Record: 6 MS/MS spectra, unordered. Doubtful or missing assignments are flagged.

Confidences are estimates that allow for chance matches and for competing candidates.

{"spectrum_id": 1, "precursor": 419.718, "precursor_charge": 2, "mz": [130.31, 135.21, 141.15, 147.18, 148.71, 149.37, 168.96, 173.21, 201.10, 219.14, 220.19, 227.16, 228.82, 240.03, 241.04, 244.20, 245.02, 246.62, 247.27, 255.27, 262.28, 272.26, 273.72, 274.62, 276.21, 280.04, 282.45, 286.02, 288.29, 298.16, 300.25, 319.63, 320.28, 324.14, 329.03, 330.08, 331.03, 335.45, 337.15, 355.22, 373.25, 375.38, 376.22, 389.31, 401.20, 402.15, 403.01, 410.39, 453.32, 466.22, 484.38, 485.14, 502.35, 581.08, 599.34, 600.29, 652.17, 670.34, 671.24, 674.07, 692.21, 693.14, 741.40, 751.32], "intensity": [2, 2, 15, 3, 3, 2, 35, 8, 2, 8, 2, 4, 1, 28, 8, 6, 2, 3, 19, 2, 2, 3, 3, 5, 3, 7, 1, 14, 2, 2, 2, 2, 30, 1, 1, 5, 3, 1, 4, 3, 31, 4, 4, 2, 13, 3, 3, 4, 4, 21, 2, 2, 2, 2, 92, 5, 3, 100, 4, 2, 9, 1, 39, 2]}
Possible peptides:
1. APAPEPEK	low
2. AAPPEPEK	very low
These differ by one swap of neighbours.
Peak identities, taking the likeliest candidate: a2 = 141.15; y1 = 147.18; b2 = 168.96; b3 = 240.03; y2 = 276.21; b4 = 337.15; y3-H2O = 355.22; y3 = 373.25; b5 = 466.22; y5 = 599.34; y5+i = 600.29; y6 = 670.34; y6+i = 671.24; b7 = 692.21; b7+i = 693.14

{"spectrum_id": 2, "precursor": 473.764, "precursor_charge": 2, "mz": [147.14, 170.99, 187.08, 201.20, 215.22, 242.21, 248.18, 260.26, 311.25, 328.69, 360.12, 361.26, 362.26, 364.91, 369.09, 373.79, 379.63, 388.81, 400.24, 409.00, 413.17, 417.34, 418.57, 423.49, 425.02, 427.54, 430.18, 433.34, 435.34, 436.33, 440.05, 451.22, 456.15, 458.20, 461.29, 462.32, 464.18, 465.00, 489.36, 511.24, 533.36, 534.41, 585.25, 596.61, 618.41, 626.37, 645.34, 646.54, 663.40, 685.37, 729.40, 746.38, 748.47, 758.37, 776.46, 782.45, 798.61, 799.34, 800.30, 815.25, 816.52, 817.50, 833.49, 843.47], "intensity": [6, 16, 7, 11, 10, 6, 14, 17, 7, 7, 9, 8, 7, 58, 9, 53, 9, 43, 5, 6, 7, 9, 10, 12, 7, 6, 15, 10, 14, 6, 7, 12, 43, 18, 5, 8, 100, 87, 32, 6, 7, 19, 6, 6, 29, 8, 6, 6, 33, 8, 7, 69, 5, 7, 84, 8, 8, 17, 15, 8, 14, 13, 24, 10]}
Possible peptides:
1. AVIETASGAK	fairly high
Modified residues: none; Chemical formula: C40H71N11O15; Intensity explained: 23%
Peak identities: y1 = 147.14; b2 = 170.99; y2-NH3 = 201.20; y8(2+) = 388.81; b4 = 413.17; y5 = 433.34; y6 = 534.41; b6 = 585.25; y7-H2O = 645.34; y7 = 663.40; b8 = 729.40; y8-H2O = 758.37; y8 = 776.46; b9-H2O = 782.45

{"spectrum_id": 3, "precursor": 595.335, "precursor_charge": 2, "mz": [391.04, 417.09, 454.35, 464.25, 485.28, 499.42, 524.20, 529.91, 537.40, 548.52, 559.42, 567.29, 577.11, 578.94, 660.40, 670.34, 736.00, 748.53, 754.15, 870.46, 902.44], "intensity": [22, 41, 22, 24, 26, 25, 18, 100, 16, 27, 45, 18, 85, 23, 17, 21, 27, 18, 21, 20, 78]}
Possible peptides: not identified

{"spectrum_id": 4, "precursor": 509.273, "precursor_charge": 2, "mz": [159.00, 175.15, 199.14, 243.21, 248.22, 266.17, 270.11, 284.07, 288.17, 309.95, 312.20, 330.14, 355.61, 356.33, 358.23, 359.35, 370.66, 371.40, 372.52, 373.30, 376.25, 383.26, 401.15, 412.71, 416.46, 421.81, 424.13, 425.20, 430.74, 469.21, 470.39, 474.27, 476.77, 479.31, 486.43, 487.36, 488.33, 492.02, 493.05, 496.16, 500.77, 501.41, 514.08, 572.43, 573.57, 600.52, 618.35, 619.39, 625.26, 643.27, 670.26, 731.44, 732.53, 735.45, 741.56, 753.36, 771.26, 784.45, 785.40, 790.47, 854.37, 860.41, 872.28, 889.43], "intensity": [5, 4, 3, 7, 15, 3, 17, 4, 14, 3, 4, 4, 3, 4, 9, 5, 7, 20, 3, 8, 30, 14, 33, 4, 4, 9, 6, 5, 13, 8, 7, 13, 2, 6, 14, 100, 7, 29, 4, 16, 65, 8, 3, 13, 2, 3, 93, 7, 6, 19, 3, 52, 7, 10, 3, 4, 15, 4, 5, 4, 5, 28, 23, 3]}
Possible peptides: no peptide assigned

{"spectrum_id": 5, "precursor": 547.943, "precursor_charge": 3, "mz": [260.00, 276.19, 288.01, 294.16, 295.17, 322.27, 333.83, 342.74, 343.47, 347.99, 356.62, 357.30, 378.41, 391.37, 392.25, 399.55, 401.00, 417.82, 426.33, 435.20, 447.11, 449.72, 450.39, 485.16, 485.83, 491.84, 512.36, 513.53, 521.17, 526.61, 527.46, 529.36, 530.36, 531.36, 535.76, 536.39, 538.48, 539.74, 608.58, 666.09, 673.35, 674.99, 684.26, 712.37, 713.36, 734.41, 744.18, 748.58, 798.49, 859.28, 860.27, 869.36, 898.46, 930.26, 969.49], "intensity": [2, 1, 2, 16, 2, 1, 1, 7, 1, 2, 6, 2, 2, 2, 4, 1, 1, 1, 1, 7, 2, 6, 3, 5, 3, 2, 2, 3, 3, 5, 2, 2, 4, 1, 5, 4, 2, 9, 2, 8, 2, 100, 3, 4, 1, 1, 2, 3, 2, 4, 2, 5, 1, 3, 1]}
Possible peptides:
1. AYRPSHADATYDFK	high
Modified residues: none; Chemical formula: C74H104N20O23; Intensity explained: 59%
Peak identities: y2 = 294.16; b8(2+) = 449.72; b9(2+) = 485.16; b10(2+) = 535.76; b12-H2O(2+) or b12-NH3(2+) = 666.09; y5 = 673.35; b12(2+) = 674.99; b6 = 712.37; b6+i = 713.36; b13(2+) = 748.58; y7 = 859.28; y7+i = 860.27; y8 = 930.26

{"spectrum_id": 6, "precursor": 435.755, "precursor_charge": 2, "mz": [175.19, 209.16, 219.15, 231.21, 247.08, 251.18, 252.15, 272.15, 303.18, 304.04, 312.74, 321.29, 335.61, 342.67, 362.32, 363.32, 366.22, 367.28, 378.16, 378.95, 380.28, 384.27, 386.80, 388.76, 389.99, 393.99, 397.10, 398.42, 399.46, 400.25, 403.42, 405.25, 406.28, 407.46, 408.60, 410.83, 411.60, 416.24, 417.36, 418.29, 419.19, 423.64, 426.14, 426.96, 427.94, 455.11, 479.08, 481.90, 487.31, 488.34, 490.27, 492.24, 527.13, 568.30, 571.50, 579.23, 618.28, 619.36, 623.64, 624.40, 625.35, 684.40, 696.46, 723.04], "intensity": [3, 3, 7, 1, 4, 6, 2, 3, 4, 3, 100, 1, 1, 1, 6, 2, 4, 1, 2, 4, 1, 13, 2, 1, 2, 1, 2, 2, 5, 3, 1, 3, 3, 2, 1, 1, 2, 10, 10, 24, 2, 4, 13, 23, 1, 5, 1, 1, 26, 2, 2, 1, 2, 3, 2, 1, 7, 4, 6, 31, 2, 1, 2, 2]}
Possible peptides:
1. FVHAIQR	fairly high
Modified residues: none; Chemical formula: C40H63N13O9; Intensity explained: 62%
Peak identities: y1 = 175.19; a2 = 219.15; b2 = 247.08; y2 = 303.18; y5(2+) = 312.74; y6(2+) = 362.32; b3-H2O = 366.22; b3-H2O+i = 367.28; b3 = 384.27; y3 = 416.24; precursor-H2O(2+) = 426.96; y4 = 487.31; y4+i = 488.34; b5 = 568.30; y5 = 624.40; y5+i = 625.35; b6 = 696.46

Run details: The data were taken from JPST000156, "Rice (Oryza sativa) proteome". organism=Oryza sativa. The protease here was trypsin. Measured on LTQ Orbitrap. The fragment scans are low resolution (about ±0.5 m/z).